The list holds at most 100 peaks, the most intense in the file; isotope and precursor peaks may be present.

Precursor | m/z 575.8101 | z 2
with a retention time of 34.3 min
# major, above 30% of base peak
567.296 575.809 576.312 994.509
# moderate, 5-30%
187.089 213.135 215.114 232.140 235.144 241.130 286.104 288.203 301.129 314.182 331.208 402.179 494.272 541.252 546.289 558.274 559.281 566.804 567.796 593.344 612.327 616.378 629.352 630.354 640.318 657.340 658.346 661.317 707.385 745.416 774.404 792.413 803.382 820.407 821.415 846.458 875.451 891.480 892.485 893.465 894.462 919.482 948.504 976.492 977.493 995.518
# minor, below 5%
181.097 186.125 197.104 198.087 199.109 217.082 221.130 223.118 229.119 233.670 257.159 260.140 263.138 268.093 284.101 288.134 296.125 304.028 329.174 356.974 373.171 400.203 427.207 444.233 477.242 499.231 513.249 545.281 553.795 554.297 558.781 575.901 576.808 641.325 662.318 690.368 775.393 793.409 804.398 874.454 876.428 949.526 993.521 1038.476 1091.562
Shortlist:
1. RTWNVYVGR [almost certain]
Mods: none
Molecular formula: C52H79N17O13
Precursor mass error: +1.1 ppm
Explained intensity: 79%
Bonds covered: 8 of 8
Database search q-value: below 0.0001
Precursor neutral mass: 1149.606 Da
Order not shown by the fragments: none
Matched peaks:
215.114 y2-NH3
232.140 y2
235.144 internal-VY-CO
241.130 b2-NH3
260.140 internal-TW-CO
263.138 internal-VY
288.134 internal-TW
301.129 internal-WN
314.182 y3-NH3
329.174 b5 2+
331.208 y3
402.179 internal-TWN
427.207 b3-NH3
444.233 b3
477.242 y4-NH3
494.272 y4
541.252 b4-NH3
558.274 b4
559.281 b4 isotope
566.804 p-H2O 2+
567.296 p-NH3 2+
567.796 p-NH3 2+ isotope
575.809 p 2+
576.312 p 2+ isotope
576.808 p 2+ 2nd isotope
593.344 y5
629.352 a5
630.354 a5 isotope
640.318 b5-NH3
641.325 b5-NH3 isotope
657.340 b5
658.346 b5 isotope
690.368 y6-NH3
707.385 y6
792.413 a6
803.382 b6-NH3
820.407 b6
821.415 b6 isotope
876.428 y7-NH3
891.480 a7
892.485 a7 isotope
893.465 y7
894.462 y7 isotope
919.482 b7
948.504 a8
976.492 b8
977.493 y8-NH3
994.509 y8
995.518 y8 isotope

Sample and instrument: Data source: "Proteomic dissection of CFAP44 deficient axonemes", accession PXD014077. Sampled organism(s): Leishmania mexicana MHOM/GT/2001/U1103. Sample conditions: strain: MHOM/GT/2001/U1103 Cas9 T7; material: flagellar skeletons (axonemes) of promastigotes; genotype: parental (Cas9 T7); extract: detergent- and salt-insoluble flagellar skeleton fraction. The proteins were cleaved with trypsin. MS2 spectra: HCD, acquired on Q Exactive.